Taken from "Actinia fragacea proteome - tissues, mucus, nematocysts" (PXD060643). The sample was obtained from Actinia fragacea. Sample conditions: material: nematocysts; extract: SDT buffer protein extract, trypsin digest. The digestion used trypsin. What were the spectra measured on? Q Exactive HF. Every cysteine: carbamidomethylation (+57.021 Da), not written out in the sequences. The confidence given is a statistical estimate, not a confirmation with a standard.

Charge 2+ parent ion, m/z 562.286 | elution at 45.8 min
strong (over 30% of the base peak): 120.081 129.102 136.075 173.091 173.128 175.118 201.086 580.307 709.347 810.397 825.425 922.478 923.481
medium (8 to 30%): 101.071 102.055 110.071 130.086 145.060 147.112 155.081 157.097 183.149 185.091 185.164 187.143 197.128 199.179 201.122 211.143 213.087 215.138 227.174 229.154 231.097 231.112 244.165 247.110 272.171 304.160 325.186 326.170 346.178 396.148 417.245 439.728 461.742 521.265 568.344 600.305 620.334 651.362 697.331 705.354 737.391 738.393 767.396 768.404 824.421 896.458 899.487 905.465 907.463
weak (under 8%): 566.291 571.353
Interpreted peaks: imm(E) at 102.055; imm(Y) at 136.075; a2 at 173.091; y1 at 175.118; b2 at 201.086; y2 at 304.160; y3 at 417.245; y4 at 580.307; y5 at 709.347; y6 at 810.397; y7-18 at 905.465; y7 at 923.481
Possible sequences: {"AELTEYLER": "99%"}
Modified residues: none | Elemental formula: C49H78N12O18 | Theoretical neutral mass: 1122.5557 Da | Matched intensity: 39% | Neutral mass: 1122.557 Da | Residues the ladder does not order: A1-E2